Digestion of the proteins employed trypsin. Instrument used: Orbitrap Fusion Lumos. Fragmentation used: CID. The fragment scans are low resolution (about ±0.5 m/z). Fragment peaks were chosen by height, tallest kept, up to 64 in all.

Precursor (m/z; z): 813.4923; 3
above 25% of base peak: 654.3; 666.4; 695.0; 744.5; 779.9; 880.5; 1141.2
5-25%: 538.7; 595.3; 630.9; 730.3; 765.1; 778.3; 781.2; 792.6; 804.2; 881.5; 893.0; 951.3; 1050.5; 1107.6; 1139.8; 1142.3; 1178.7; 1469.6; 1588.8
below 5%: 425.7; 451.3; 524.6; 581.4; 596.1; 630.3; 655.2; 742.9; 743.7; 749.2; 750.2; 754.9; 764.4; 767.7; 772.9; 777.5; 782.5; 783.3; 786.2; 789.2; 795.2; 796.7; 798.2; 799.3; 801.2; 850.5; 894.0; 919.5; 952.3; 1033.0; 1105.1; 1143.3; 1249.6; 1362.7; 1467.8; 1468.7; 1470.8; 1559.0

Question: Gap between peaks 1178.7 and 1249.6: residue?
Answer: Observed 70.9, residue mass 71.0, matched to alanine (A).

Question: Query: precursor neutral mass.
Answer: 2437.455 Da, from (m/z − 1.00728) × 3.

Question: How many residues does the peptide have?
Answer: The peptide has 18 residues.

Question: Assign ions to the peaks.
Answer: [(654.3, "y(6)"), (783.3, "y(7)"), (880.5, "y(8)"), (951.3, "y(9)"), (1050.5, "y(10)"), (1107.6, "y(11)"), (1178.7, "y(12)"), (1249.6, "y(13)"), (1362.7, "y(14)"), (1588.8, "y(16)"), (795.2, "y(16)^2"), (850.5, "b(2)"), (538.7, "b(4)^2"), (595.3, "b(5)^2"), (630.9, "b(6)^2"), (666.4, "b(7)^2"), (695.0, "b(8)^2"), (744.5, "b(9)^2"), (1559.0, "b(10)"), (779.9, "b(10)^2"), (893.0, "b(12)^2"), (655.2, "y(6) M+1"), (881.5, "y(8) M+1"), (952.3, "y(9) M+1")]

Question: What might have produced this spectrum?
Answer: (+304.21)-K(+304.21)LPELAAGVAPEPPLATR
Conf.: 99%

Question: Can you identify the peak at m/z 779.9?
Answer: m/z 779.9, ion b(10)^2, the first 10 residues (KLPELAAGVA), charge 2+.